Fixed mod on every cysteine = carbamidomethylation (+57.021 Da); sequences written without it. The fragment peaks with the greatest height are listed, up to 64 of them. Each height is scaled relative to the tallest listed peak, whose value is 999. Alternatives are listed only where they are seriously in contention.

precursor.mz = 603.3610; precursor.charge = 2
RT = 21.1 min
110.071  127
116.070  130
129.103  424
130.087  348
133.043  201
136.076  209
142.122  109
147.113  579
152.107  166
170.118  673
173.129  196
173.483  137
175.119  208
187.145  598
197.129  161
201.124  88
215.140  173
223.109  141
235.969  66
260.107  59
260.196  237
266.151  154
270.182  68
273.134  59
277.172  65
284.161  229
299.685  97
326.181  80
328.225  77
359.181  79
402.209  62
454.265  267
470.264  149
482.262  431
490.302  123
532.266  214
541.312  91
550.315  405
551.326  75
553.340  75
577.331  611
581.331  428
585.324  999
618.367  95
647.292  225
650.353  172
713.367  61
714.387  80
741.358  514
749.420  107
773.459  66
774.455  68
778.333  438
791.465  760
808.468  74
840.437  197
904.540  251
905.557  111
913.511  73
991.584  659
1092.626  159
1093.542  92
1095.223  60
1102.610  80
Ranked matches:
- LTSIK[+86.0368]STTLR - strong, 90%
Molecular formula: C52H96N14O18
Monoisotopic mass: 1204.7027 Da
Error: +3.9 ppm
Order not fixed by the main ion series: T7-L9
Fragment assignments:
ion	m/z
y6	791.465
y8	991.584
y5	577.331
a2	187.145
y7	904.540
b3-H2O	284.161
y1	175.119
b2	215.140
b2-H2O	197.129
y9	1092.626
y4	490.302
y6-H2O	773.459

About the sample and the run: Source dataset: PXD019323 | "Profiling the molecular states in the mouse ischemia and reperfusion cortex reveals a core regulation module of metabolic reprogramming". Sample species: Mus musculus. Proteins were proteolysed with trypsin. Data were collected with HCD fragmentation on Q Exactive Plus.